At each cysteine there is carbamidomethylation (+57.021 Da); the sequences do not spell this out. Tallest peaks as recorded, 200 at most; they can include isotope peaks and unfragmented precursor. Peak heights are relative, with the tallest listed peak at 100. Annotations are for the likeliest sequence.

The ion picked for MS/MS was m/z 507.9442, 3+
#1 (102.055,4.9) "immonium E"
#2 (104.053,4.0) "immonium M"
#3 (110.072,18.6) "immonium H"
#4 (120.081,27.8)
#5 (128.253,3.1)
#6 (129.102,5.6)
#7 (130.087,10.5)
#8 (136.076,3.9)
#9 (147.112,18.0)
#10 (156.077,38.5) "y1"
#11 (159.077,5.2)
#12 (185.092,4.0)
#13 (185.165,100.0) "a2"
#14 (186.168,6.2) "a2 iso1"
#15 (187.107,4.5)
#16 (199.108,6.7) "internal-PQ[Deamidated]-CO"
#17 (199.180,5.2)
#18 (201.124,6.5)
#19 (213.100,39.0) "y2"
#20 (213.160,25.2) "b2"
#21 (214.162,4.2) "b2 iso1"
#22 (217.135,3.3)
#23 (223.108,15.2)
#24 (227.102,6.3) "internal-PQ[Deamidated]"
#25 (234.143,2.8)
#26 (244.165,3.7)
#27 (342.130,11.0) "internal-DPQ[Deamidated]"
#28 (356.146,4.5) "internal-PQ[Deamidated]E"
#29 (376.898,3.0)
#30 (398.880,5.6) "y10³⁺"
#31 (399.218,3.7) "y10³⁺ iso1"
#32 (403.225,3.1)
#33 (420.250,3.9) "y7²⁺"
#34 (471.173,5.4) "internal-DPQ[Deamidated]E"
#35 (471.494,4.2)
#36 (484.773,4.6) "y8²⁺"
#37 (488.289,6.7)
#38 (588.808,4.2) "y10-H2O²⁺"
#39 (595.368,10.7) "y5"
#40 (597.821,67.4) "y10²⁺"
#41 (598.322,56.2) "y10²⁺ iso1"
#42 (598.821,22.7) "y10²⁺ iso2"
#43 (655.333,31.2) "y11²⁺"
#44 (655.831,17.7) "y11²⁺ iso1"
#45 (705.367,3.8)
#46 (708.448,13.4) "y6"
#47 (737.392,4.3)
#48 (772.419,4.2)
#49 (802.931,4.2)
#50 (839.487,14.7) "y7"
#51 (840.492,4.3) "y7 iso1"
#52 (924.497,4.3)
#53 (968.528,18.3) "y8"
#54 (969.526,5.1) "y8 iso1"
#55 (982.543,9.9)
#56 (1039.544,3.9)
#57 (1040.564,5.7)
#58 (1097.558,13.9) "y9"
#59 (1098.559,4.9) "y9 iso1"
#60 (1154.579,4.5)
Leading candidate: LVDPQ[Deamidated]EMLRLLGH (secure, 99%)
PTMs: deamidation on Q5; Intensity explained: 76%; Organism: Homo sapiens; Precursor neutral mass: 1520.811 Da; Residues the ladder does not order: L1-V2, R9-L11

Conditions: Source organism: Homo sapiens. Experimental condition: material: colorectal tissue, microdissected cells (FFPE); clinical group: cancer. Peptide fragmentation: HCD.